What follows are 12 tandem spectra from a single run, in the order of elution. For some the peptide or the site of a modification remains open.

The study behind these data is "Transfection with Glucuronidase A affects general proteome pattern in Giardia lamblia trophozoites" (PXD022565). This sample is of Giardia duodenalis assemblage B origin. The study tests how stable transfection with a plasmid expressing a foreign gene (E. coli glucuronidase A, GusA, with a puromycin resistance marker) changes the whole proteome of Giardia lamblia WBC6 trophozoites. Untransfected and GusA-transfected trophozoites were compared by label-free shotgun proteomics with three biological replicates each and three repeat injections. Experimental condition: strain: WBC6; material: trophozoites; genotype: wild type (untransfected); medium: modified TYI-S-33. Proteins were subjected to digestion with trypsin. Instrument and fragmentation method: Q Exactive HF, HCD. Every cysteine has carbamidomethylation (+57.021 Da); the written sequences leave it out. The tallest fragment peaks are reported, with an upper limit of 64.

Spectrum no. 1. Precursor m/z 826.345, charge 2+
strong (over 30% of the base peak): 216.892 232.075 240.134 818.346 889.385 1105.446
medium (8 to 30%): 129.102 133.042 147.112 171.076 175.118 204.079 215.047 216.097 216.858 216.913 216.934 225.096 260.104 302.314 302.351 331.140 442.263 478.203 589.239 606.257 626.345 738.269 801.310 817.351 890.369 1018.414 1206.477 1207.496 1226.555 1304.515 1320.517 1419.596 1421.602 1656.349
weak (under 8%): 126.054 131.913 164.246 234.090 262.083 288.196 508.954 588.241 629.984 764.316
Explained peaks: y1-18 129.102 | imm. C(cam) 133.042 | y1 147.112 | a2 204.079 | int. NT 216.097 | b2 232.075 | int. CV 260.104 | b3 331.140 | y4 478.203 | y5-17 589.239 | y5 606.257 | y7-17 801.310 | y7 818.346 | y8 889.385 | y9 1018.414 | y10 1105.446 | y11 1206.477 | y12 1320.517 | y13 1419.596
Assignment: ACVNTSEAPDQGNCK with an M+1 precursor [99%]
Share of listed intensity explained: 58%; Bonds covered: 10 of 14

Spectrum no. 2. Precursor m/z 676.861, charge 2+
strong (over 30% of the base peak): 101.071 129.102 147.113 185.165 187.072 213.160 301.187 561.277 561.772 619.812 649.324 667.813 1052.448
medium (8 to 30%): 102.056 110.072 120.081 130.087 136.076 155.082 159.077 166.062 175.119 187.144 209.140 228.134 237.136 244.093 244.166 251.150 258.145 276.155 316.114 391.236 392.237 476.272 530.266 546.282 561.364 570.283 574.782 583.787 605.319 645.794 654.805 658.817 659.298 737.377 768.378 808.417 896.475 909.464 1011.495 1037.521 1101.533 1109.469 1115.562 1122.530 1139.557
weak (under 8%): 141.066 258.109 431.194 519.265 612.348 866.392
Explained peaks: imm. Q 101.071 | imm. E 102.056 | y1-18 129.102 | y1-17 130.087 | imm. Y 136.076 | y1 147.113 | a2 185.165 | b2 213.160 | y2-18 258.145 | y2 276.155 | y4 476.272 | b9-17(2+) 530.266 | y9-18(2+) 561.277 | y9-17(2+) 561.772 | y9(2+) 570.283 | y5 605.319 | y10(2+) 619.812 | y6 768.378 | y7 896.475 | y8 1011.495 | y9-17 1122.530 | y9 1139.557
Assignment: LVQDKYESLEK with an M+1 precursor [99%]
Share of listed intensity explained: 45%; Bonds covered: 9 of 10

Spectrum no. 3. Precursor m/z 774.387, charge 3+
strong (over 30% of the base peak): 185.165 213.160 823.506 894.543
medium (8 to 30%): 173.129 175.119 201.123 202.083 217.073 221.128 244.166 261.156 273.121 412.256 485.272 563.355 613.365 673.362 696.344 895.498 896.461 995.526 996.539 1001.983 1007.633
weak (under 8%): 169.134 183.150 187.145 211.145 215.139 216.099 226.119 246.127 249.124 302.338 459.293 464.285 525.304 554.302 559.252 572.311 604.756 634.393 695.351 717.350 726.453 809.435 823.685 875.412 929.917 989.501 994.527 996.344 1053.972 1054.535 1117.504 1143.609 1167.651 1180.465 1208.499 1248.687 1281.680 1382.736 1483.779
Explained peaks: none made
Assignment: unassigned

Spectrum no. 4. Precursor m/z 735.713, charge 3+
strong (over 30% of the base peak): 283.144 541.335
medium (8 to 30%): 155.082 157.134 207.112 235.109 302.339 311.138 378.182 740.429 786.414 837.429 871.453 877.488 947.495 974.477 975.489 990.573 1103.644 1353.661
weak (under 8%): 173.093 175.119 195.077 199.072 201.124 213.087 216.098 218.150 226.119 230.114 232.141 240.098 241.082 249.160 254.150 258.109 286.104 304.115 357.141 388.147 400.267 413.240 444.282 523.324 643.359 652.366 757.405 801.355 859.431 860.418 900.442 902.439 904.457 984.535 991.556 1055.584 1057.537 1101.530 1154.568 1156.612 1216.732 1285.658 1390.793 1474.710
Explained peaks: int. TA-18 155.082 | int. TA 173.093 | int. SL 201.124 | int. FS-28 207.112 | int. QP 226.119 | int. FS 235.109 | a2 283.144 | int. SDT-18 286.104 | int. SDT 304.115 | b2 311.138 | y4 444.282 | y5-18 523.324 | y5 541.335 | y6-17 652.366 | y7 740.429 | y8 877.488 | y18(2+) 947.495 | y9 990.573 | y10 1103.644 | y11 1216.732 | y13 1390.793
Assignment: YFSDTAESSLLLHAQPPTVK with an M+1 precursor [90%]
Share of listed intensity explained: 54%; Bonds covered: 9 of 19

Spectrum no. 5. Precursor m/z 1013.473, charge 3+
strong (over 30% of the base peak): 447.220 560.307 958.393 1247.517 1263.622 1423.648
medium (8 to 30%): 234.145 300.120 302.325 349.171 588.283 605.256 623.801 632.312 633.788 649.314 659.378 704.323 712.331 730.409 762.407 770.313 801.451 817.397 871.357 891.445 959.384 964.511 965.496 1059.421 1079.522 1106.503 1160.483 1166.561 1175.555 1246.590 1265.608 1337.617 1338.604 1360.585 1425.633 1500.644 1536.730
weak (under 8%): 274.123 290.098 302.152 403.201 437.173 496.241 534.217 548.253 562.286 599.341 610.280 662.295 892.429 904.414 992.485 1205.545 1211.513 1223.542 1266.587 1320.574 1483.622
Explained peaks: int. LC 274.123 | int. PSD 300.120 | y4 447.220 | int. PSDYA 534.217 | y5 560.307 | int. PSTSLL 599.341 | int. PSDYAA 605.256 | y12-17(2+) 623.801 | y12(2+) 632.312 | b6 649.314 | y6 659.378 | y13(2+) 712.331 | y7 730.409 | b7 762.407 | y8 801.451 | b8 891.445 | y9 964.511 | b9 992.485 | y10 1079.522 | y11 1166.561 | y12-17 1246.590 | y12 1263.622 | b11 1266.587 | b12-17 1320.574 | b12 1337.617 | y13 1423.648 | b13-17 1483.622 | b13 1500.644 | y14 1536.730
Assignment: YPSTSLLETNCAYLCPSDYAAVLGNEK with an M+2 precursor [98%]
Share of listed intensity explained: 55%; Bonds covered: 17 of 26

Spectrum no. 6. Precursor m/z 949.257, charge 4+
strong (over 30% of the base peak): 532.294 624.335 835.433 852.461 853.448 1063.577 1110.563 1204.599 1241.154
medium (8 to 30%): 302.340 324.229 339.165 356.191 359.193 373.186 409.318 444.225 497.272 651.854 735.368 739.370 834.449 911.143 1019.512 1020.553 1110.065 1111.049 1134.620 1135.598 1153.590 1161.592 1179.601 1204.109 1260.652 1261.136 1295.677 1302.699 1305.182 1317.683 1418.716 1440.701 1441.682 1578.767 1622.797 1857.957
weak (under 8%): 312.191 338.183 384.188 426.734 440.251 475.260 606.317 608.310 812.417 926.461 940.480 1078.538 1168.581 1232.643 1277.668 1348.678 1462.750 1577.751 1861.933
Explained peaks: int. PIT 312.191 | b3-18 338.183 | b3-17 339.165 | b3 356.191 | y3 359.193 | int. FGAP 373.186 | int. PATN 384.188 | int. PITQ 440.251 | y9-17(2+) 475.260 | int. PATNL 497.272 | y10(2+) 532.294 | y6-18 606.317 | b6-17 608.310 | y6 624.335 | y13(2+) 651.854 | y7-17 735.368 | b7 739.370 | b8-18 834.449 | b8-17 835.433 | b8 852.461 | y8 853.448 | y10 1063.577 | y11 1134.620 | y25-17(2+) 1232.643 | y25(2+) 1241.154 | y13 1302.699 | y27(2+) 1305.182
Assignment: QVQPATNLLAFGAPVTDLLSHGSATPAAPITQPPAPDK with an M+2 precursor [90%]
Share of listed intensity explained: 55%; Bonds covered: 11 of 37

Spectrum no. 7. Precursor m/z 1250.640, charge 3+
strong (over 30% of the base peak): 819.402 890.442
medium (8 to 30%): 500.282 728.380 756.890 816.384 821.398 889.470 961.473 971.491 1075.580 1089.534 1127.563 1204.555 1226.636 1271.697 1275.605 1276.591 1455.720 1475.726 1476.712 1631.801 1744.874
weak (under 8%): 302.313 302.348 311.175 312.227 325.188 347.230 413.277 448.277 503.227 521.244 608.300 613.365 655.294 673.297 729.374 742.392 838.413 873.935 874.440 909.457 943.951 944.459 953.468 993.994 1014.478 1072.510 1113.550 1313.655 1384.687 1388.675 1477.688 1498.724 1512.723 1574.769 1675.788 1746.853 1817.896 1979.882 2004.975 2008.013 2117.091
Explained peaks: b4-18 325.188 | y3 347.230 | y4 448.277 | y5 608.300 | int. PNCTTV 673.297 | b15(2+) 728.380 | b16(2+) 756.890 | b8 816.384 | y7 819.402 | b17(2+) 838.413 | b18(2+) 873.935 | b18(2+) 13C 874.440 | y8 890.442 | b19(2+) 909.457 | b20-18(2+) 943.951 | y9-17 944.459 | y9 961.473 | b21-17(2+) 993.994 | b10 1014.478 | y10-17 1072.510 | y10 1089.534 | b11 1127.563 | y11 1204.555 | b12 1226.636 | y12 1275.605 | b13 1313.655 | b14 1384.687 | y13 1388.675 | b15 1455.720 | y14 1475.726 | y15 1574.769 | y16 1631.801 | y17 1744.874 | b18 1746.853 | b19 1817.896 | b22 2117.091
Assignment: IAASDSRDPTLVSAAGYAASVIGVSIADQAAPNCTTVK with an M+2 precursor [99%]
Share of listed intensity explained: 68%; Bonds covered: 25 of 37

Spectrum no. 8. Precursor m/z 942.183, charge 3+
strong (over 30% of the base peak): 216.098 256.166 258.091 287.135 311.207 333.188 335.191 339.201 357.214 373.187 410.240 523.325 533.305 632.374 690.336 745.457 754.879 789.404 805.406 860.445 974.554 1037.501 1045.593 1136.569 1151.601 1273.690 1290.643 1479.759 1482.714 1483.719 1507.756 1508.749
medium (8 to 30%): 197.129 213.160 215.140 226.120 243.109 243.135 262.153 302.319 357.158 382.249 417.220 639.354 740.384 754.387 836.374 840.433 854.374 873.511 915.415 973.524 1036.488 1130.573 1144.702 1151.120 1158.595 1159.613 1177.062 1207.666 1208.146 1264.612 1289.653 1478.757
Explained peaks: b3 226.120 | y2 262.153 | a4 311.207 | y3 333.188 | b4 339.201 | b5 410.240 | b6 523.325 | y5 533.305 | y6 632.374 | y7 745.457 | b17(2+) 840.433 | y8 873.511 | y9 974.554 | y10 1045.593 | y22(2+) 1151.120 | y23(2+) 1207.666 | y12 1273.690
Assignment: AGPIALGLAYAHTNSLEVATQLVSIASR with an M+1 precursor [90%]; AGPIALGLAYAHTN(deam)SLEVATQLVSIASR [5%]
The extra dalton could be deamidation or an isotope peak.
Share of listed intensity explained: 30%; Bonds covered: 14 of 27; Protein match: Putative 26S proteasome regulatory subunit (QR46_2807, A0A132NT29)

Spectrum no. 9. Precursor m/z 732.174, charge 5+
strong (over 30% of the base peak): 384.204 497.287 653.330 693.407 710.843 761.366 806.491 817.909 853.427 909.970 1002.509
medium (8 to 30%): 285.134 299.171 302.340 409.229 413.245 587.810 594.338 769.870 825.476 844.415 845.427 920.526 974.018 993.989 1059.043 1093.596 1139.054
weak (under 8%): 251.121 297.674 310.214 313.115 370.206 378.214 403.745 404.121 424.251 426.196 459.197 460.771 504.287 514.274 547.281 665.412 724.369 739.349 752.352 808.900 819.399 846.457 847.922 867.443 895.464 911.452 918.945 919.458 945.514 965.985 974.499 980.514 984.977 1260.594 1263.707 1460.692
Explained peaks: b2 285.134 | b5(2+) 297.674 | int. IGQ 299.171 | int. VLP 310.214 | int. GQIA 370.206 | b3 384.204 | b7(2+) 403.745 | int. DQC 404.121 | y3 409.229 | y6(2+) 413.245 | b8(2+) 460.771 | b4 497.287 | b9(2+) 504.287 | y8(2+) 514.274 | y9(2+) 587.810 | b5 594.338 | y10(2+) 653.330 | a6 665.412 | b6 693.407 | y11(2+) 710.843 | y12-18(2+) 752.352 | y12(2+) 761.366 | b13(2+) 769.870 | b7 806.491 | y13-18(2+) 808.900 | y13(2+) 817.909 | y6 825.476 | y14-18(2+) 844.415 | y14(2+) 853.427 | y15(2+) 909.970 | b16(2+) 918.945 | b8 920.526 | y17-17(2+) 993.989 | y17(2+) 1002.509 | y18(2+) 1059.043 | y19(2+) 1139.054 | y21(2+) 1260.594
Assignment: FHVLPVINSQDQCIGQIALTDMFSDFLRPHR with an M+2 precursor [98%]
Share of listed intensity explained: 83%; Bonds covered: 22 of 30

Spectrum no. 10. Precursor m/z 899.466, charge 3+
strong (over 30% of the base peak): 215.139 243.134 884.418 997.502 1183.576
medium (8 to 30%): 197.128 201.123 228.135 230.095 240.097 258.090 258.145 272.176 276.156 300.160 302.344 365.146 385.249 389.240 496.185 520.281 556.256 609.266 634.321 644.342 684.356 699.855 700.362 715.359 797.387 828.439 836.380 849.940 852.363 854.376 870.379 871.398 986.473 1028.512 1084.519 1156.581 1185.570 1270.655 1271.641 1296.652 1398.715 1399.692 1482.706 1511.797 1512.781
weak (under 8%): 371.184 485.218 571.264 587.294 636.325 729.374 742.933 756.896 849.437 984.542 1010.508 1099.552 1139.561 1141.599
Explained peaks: int. IS 201.123 | a2 215.139 | b2 243.134 | y2-18 258.145 | y2 276.156 | b3 300.160 | int. SYN 365.146 | y3 389.240 | int. SYNM 496.185 | y4 520.281 | y5 634.321 | b7 684.356 | b13(2+) 699.855 | b13(2+) 13C 700.362 | y6 797.387 | b15(2+) 849.437 | b15(2+) 13C 849.940 | y7 884.418 | y8 997.502 | b10-18 1010.508 | b10 1028.512 | b11 1141.599 | y9 1183.576 | b12 1270.655 | y10 1296.652 | b13 1398.715 | b14 1511.797
Assignment: IEGLDGVKDTLEQLWISYNMIEK with an M+2 precursor [99%]
Share of listed intensity explained: 61%; Bonds covered: 15 of 22; Protein match: Dynein axonemal light chain 1 (QR46_4901, A0A132NM43)

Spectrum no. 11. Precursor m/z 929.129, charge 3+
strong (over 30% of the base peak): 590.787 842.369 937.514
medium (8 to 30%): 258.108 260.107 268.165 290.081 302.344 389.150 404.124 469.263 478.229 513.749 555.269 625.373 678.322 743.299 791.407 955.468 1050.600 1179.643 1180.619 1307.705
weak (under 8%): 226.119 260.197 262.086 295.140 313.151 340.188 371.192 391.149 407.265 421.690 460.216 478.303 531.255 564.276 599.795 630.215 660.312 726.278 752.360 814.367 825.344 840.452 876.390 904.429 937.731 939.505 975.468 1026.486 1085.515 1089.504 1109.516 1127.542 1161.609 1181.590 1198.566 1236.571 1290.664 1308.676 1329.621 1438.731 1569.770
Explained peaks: int. QE 258.108 | y2 260.197 | a2 262.086 | b2 290.081 | int. PSQ-18 295.140 | int. PSQ 313.151 | int. PEL 340.188 | int. QEI 371.192 | b3 404.124 | y3 407.265 | y8(2+) 469.263 | y4 478.303 | int. PSQFA 531.255 | y5 625.373 | b5 630.215 | int. PSQFAF 678.322 | b6-17 726.278 | b6 743.299 | b7-17 825.344 | y7 840.452 | b7 842.369 | y8 937.514 | b8 955.468 | b9 1026.486 | y9 1050.600 | b10 1127.542 | y10 1179.643 | b11 1198.566 | y11-17 1290.664 | y11 1307.705 | b12 1329.621
Assignment: CENPELVLATAMM(ox)QEIPSQFAFIK with an M+2 precursor [55%]; CENPELVLATAM(ox)MQEIPSQFAFIK with an M+2 precursor [35%]
The fragments leave the site open.

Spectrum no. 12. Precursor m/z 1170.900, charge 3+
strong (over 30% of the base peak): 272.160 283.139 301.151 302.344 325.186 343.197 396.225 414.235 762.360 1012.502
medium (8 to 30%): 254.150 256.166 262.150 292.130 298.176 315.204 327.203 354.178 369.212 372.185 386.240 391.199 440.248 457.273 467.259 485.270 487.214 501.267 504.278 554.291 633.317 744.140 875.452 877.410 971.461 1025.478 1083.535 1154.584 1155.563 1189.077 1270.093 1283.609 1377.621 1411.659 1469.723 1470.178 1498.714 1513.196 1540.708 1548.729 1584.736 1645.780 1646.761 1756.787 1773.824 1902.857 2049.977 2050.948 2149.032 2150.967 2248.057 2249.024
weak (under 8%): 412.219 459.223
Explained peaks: b3-18 254.150 | int. ALA 256.166 | y2 262.150 | b3 272.160 | int. YQ 292.130 | int. AAAS 301.151 | a4 315.204 | b4-18 325.186 | int. QVV 327.203 | b4 343.197 | a5 386.240 | int. VYQ 391.199 | b5-18 396.225 | b5 414.235 | a6 457.273 | b6-18 467.259 | b6 485.270 | y4 504.278 | b7-18 554.291 | y5 633.317 | y6 762.360 | y7 875.452 | b11 971.461 | y8 1012.502 | y17(2+) 1025.478 | y9 1083.535 | y10 1154.584 | y21(2+) 1270.093 | y11 1283.609 | y12 1411.659 | y25(2+) 1469.723 | y13 1498.714 | y26(2+) 1513.196 | y27(2+) 1548.729 | y14 1645.780 | y15-17 1756.787 | y15 1773.824 | y16 1902.857 | y17 2049.977 | y18 2149.032 | y19 2248.057
Assignment: SALAAASGENVYQVVFEQFSQEAAHIEEEISR with an M+1 precursor [98%]
Share of listed intensity explained: 73%; Bonds covered: 23 of 31